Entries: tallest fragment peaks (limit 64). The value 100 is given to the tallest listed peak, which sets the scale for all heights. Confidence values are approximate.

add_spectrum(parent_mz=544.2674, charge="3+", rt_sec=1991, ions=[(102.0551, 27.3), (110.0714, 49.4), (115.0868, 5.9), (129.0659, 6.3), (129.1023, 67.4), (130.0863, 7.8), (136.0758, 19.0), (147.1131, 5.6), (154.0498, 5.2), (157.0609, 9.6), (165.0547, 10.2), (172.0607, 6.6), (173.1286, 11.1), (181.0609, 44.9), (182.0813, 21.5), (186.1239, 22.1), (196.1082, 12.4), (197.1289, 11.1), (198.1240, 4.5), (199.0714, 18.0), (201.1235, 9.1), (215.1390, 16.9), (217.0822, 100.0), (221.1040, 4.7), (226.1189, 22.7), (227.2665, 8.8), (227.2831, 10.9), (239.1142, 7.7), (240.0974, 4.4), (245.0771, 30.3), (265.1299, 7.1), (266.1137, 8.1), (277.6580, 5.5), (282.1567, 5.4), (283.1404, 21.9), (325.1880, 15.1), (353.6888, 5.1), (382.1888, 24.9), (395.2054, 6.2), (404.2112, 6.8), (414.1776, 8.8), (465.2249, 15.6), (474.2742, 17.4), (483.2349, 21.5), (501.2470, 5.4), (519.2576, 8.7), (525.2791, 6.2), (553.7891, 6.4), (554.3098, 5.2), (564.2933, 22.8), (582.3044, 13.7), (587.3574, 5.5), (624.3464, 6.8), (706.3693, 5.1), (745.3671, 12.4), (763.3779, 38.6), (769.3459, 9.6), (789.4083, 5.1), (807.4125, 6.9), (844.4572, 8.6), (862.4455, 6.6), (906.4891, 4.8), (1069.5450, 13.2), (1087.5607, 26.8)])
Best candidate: DENGKPQVPFHTVY [99%]
Mods: none; Monoisotopic mass: 1629.7787 Da; Backbone bonds with an ion: 7 of 13; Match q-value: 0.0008; Termini: one end was not made by the enzyme; Order taken from the database: D1-E2, N3-K5, P6-Q7, H11-V13
Labelled peaks:
  102.0551 imm. E
  110.0714 imm. H
  136.0758 imm. Y
  173.1286 int(TV-CO)
  182.0813 y1
  186.1239 int(GK)
  197.1289 int(VP)
  198.1240 int(PQ-CO)
  201.1235 int(TV)
  217.0822 a2
  221.1040 int(HT-H2O)
  226.1189 int(PQ)
  239.1142 int(HT)
  245.0771 b2
  325.1880 int(PQV)
  382.1888 y6++
  483.2349 b9++
  501.2470 y4-H2O
  519.2576 y4
  582.3044 int(PFHTV)
  706.3693 int(PQVPFH)
  745.3671 y6-H2O
  763.3779 y6
  769.3459 b7
  862.4455 y7
  1069.5450 y9-H2O
  1087.5607 y9

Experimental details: Enzyme used for proteolysis: trypsin. Fragmentation = HCD.